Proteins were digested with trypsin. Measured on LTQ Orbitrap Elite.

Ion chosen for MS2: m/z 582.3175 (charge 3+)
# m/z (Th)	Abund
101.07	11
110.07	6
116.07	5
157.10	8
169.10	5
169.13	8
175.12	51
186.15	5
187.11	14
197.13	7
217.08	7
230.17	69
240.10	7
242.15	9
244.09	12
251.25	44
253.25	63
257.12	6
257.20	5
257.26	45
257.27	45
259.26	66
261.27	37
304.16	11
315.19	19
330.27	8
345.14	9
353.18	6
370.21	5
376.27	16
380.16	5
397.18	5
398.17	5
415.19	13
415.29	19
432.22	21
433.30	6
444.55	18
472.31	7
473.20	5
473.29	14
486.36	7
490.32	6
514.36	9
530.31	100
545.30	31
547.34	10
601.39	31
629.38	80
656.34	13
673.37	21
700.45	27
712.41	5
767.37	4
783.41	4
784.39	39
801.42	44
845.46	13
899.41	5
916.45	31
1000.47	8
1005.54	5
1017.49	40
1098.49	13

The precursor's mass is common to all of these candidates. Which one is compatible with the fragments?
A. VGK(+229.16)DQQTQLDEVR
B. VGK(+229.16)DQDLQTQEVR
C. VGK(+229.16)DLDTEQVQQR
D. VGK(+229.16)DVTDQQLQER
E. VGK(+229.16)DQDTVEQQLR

D, namely VGK(+229.16)DVTDQQLQER. Match counts for b and y ions: 5 for A, 5 for B, 6 for C, 12 for D and 6 for E.

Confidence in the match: almost certain
Fragment ions:
immonium Q 101.07
b2 157.10
y1 175.12
cleaved tag 230.17
y2 304.16
b4++ 315.19
int(TDQ) 345.14
int(QQL) 370.21
y3-NH3 415.19
y3 432.22
int(TDQQ) 473.20
a3 486.36
b3 514.36
int(GK(+229.16)D) 530.31
y4 545.30
a4 601.39
b4 629.38
y5-NH3 656.34
y5 673.37
y6-H2O 783.41
y6-NH3 784.39
y6 801.42
y7-NH3 899.41
y7 916.45
y8-NH3 1000.47
y8 1017.49